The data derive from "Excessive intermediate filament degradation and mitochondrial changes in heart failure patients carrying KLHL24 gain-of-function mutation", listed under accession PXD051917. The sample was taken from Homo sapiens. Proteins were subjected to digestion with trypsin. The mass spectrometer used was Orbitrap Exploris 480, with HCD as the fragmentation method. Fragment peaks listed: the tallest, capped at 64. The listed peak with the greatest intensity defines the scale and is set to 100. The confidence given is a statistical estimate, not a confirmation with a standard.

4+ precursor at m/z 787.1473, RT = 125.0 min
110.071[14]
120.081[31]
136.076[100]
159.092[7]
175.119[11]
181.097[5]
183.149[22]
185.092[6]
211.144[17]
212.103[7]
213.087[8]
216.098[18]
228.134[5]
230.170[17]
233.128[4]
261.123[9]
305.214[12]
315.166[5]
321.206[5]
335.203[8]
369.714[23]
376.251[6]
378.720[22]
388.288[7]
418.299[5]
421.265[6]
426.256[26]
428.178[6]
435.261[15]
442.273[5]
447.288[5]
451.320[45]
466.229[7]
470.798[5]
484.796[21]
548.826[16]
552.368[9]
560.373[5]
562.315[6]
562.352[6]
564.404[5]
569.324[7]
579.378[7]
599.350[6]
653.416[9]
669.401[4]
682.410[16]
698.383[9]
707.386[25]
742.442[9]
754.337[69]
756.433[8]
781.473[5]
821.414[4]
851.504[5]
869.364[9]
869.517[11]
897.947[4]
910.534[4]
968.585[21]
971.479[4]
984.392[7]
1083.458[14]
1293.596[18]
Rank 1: (tmtpro)-HGGLSLVQTTDYIYPIVDDPYMMGR (0.99)
PTMs: a TMTpro tag on the N-terminus
Elemental formula: C135[13C]7H218N32[15N]2O42S2
From protein: Selenide, water dikinase 1 (SEPHS1, P49903)
Protein positions: 77-101
Residues the ladder does not order: G2-L4, T10-D11, Y12-Y14, P15-I16, P20-G24
Fragment assignments:
| m/z | ion |
|---|---|
| 110.071 | immonium H |
| 136.076 | immonium Y |
| 175.119 | y1 |
| 183.149 | internal-PI-CO |
| 185.092 | internal-DP-CO |
| 211.144 | internal-PI |
| 213.087 | internal-DP |
| 228.134 | internal-VQ |
| 233.128 | internal-YP-CO |
| 261.123 | internal-YP |
| 305.214 | intact tag |
| 315.166 | internal-GGLS |
| 335.203 | b4++ |
| 369.714 | b5-H2O++ |
| 378.720 | b5++ |
| 426.256 | b6-H2O++ |
| 435.261 | b6++ |
| 442.273 | b1 |
| 484.796 | b7++ |
| 548.826 | b8++ |
| 599.350 | b9++ |
| 669.401 | b4 |
| 698.383 | b11-H2O++ |
| 707.386 | b11++ |
| 754.337 | y6 |
| 756.433 | b5 |
| 851.504 | b6-H2O |
| 869.364 | y7 |
| 869.517 | b6 |
| 968.585 | b7 |
| 984.392 | y8 |
| 1083.458 | y9 |
| 1293.596 | y11 |